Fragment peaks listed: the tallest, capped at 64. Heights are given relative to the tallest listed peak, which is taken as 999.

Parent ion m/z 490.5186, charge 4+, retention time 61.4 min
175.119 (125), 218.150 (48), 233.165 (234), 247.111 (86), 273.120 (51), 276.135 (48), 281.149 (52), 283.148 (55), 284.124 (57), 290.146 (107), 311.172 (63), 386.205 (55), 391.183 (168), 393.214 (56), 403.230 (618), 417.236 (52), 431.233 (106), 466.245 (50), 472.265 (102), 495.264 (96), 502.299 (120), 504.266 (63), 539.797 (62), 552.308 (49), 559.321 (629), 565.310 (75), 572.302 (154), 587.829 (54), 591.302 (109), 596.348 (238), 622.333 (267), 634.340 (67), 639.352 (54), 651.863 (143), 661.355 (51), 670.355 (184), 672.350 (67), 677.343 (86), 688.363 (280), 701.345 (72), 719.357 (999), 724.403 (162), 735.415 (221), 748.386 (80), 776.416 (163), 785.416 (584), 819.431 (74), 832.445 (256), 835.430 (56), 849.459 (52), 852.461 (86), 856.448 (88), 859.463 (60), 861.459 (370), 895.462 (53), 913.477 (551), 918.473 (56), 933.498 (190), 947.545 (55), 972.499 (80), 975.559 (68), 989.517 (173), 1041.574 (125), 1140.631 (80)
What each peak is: y1+ +R (175.119) | y2+ +D (290.146) | y3+ +I (403.230) | y4+ +V (502.299) | y5+ +G (559.321) | y6+ +E (688.363) | y7+ +P (785.416) | y7++ (393.214) | y8+ +A (856.448) | y9+ +G (913.477) | y10+ +K (1041.574) | y11+ +V (1140.631) | y16++ (859.463) | b7+ (672.350) | b8+ +F (819.431) | b9+ +V (918.473) | b11++ +KG (552.308) | b12++ +A (587.829) | y2-NH3+ (273.120) | y3-NH3+ (386.205) | y6-H2O+ (670.355) | y9-H2O+ (895.462) | internal-PEG (284.124)
Putative peptide: AAVGNKMFVKGAPEGVIDR
Assignment confidence: firm
Modified residues: none; Precursor mass error: +2.3 ppm; Bonds covered: 13 of 18; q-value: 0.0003; Taxon: Mus musculus; Observed mass: 1958.045 Da; Stretches of unproven order: A1-V3, G4-M7

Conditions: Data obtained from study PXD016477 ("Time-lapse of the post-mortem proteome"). Derived from Mus musculus. Sample details: strain: CBB6F1; material: mandible (dentary); genotype: wild type; treatment: post-mortem at 21 °C; time: 24 h post-mortem. Cleavage enzyme: trypsin. Instrument used: Q Exactive.